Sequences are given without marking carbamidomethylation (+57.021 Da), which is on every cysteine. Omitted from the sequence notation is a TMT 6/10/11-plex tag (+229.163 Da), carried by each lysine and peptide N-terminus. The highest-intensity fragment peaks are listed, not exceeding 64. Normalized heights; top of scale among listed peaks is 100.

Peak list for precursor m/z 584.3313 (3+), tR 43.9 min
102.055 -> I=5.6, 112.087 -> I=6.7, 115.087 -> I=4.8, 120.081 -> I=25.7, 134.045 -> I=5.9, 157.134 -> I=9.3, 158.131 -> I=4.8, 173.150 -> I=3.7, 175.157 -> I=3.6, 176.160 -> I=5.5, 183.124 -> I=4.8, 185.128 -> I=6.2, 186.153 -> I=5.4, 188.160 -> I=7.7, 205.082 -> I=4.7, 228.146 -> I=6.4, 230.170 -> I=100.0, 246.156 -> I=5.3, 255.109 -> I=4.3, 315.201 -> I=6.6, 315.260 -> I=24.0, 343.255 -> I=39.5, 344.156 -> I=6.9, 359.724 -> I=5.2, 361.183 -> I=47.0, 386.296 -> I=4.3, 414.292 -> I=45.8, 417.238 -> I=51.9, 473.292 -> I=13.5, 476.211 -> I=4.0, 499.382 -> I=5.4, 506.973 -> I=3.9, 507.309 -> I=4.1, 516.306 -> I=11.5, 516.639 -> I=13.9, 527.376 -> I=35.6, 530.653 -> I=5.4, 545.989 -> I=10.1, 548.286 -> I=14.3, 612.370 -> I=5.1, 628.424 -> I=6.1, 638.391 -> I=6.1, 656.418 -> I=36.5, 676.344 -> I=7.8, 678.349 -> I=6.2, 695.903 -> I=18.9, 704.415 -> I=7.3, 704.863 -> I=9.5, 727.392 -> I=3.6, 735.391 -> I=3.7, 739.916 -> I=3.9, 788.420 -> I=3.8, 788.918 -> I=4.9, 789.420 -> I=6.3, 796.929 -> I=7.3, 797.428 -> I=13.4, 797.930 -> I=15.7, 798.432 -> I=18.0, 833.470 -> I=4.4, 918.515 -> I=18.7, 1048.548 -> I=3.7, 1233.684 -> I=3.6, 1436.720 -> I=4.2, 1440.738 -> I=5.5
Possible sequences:
#1 IALEFDKDRAD, 99%
Molecular formula: C72[13C]8H129N17[15N]2O24
Calculated monoisotopic mass: 1749.9667 Da
Cleavages seen: 9 of 10
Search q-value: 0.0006
Protein: Serine beta-lactamase-like protein LACTB, mitochondrial (Lactb, Q9EP89)
Position in protein: 541-551
Observed mass: 1749.972 Da
Order not fixed by the main ion series: F5-D6
Peak annotations: 230.170 (intact tag) | 417.238 (y5++) | 361.183 (y3) | 414.292 (b2) | 343.255 (b1) | 656.418 (b4) | 527.376 (b3) | 120.081 (imm(F)) | 315.260 (a1) | 695.903 (b8++) | 918.515 (b6) | 548.286 (y7++) | 473.292 (int. DK) | 704.863 (y10++) | 157.134 (int. AL-CO) | 344.156 (y3-NH3) | 112.087 (imm(R-NH3)) | 228.146 (int. RA) | 185.128 (int. AL) | 638.391 (b7++) | 628.424 (a4) | 134.045 (y1) | 102.055 (imm(E)) | 499.382 (a3) | 205.082 (y2) | 833.470 (y5) | 386.296 (a2) | 476.211 (y4) | 735.391 (int. FDKD)

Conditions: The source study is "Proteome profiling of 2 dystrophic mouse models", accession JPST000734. Sample origin: Mus musculus. Digest: trypsin. Acquisition details: instrument Q Exactive, fragmentation HCD.